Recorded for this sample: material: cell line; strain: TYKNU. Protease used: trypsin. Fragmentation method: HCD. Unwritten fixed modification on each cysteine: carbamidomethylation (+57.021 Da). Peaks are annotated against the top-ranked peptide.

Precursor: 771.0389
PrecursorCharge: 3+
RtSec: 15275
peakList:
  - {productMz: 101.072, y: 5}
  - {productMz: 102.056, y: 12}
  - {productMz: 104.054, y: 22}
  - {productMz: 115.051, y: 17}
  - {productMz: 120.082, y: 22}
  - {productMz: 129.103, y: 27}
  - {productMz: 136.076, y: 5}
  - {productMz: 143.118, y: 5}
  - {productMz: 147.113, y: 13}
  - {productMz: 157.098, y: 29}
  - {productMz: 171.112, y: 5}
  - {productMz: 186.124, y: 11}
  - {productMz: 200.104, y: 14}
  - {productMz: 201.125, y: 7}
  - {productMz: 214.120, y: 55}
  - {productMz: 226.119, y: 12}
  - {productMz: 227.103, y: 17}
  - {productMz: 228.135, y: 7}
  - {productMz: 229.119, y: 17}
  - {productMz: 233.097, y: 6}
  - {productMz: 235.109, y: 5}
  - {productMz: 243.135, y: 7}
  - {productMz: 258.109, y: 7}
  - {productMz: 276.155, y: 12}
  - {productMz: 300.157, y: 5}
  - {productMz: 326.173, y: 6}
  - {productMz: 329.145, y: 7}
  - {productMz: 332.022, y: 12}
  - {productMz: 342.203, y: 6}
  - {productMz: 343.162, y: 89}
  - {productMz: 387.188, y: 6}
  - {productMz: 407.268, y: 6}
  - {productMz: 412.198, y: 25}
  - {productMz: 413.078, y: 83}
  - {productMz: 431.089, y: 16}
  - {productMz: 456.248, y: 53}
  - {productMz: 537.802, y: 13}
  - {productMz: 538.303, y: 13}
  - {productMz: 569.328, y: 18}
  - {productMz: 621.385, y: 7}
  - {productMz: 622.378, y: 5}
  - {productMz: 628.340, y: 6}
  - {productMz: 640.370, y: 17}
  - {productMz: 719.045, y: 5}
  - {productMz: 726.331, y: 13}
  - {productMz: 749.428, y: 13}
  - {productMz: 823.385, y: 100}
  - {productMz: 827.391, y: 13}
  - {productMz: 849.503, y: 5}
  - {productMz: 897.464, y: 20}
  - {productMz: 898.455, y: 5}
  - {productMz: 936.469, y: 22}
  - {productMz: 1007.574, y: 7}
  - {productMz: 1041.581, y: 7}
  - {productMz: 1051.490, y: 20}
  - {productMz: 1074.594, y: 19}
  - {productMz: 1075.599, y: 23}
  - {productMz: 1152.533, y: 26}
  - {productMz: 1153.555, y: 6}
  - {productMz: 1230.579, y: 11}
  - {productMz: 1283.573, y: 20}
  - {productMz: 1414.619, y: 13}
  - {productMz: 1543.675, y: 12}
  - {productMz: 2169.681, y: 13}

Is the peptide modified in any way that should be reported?
Yep: carbamylation on the N-terminus.

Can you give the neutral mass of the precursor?
The calculation (m/z − 1.00728) × 3 returns 2310.095 Da.

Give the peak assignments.
147.113 y1+, 276.155 y2+, 726.331 y6+, 823.385 y7+, 412.198 y7++, 936.469 y8+, 1051.490 y9+, 1152.533 y10+, 1283.573 y11+, 1414.619 y12+, 1543.675 y13+, 115.051 b1+, 214.120 b2+, 343.162 b3+, 456.248 b4+, 569.328 b5+, 640.370 b6+, 897.464 b8+, 129.103 y1-H2O+, 387.188 y3-H2O+, 186.124 a2+, 200.104 int(AQ), 201.125 int(VE-CO), 229.119 int(VE), 233.097 int(MT), 235.109 int(SF), 243.135 int(EI), 258.109 int(QE), 326.173 int(DLP), 329.145 int(AQE), 342.203 int(VEI), 101.072 imm. Q, 102.056 imm. E, 104.054 imm. M, 120.082 imm. F

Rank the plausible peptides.
(+43.01)-AVEILAQEMMTDLPSSFEEK
Chance of being right: 99%

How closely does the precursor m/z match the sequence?
Referenced to the computed m/z of 771.0326, the error is +8.2 ppm.

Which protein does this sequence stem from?
Sterol carrier protein 2 (SCP2, P22307), residues 251 to 270.

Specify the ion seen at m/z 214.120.
Peak at m/z 214.120, assigned b2+: the first 2 residues (AV), charge 1+.

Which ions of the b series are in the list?
b1, b2, b3, b4, b5, b6 and b8.